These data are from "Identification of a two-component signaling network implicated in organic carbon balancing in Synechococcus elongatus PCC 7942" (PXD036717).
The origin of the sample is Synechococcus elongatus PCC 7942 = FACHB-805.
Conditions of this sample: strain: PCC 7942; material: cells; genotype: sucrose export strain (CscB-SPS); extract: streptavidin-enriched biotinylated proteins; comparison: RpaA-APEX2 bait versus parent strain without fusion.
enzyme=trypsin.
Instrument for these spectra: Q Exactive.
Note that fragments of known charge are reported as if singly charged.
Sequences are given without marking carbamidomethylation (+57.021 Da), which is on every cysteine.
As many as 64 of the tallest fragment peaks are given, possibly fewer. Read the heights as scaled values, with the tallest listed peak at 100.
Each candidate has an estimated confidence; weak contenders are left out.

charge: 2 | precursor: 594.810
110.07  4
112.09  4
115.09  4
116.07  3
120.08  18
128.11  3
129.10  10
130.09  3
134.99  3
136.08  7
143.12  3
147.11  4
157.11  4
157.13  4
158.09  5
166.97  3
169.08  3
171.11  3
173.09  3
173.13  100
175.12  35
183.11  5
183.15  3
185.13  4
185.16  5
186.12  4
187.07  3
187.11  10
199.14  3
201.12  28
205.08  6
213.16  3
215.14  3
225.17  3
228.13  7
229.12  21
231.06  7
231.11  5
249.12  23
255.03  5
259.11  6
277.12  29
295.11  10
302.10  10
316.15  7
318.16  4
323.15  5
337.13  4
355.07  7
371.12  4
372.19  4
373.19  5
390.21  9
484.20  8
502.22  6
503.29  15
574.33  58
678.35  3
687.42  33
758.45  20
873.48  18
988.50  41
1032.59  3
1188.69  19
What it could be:
1) SLDDAIALNTR (confidence 90%)
Theoretical neutral mass: 1187.6146 Da
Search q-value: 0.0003
Observed mass: 1187.605 Da
Residues whose order the peaks leave open: S1-L2, N9-T10
Peak identities:
112.09 → imm. R-17
157.11 → y1-18
157.13 → int(AI-28)
158.09 → y1-17
173.13 → a2
175.12 → y1
183.11 → b2-18
185.13 → int(AI)
187.07 → int(DA)
201.12 → b2
228.13 → int(LN)
229.12 → int(LD)
231.06 → int(DD)
302.10 → int(DDA)
316.15 → b3
373.19 → y3-17
390.21 → y3
484.20 → b5-18
502.22 → b5
503.29 → y4
574.33 → y5
687.42 → y6
758.45 → y7
873.48 → y8
988.50 → y9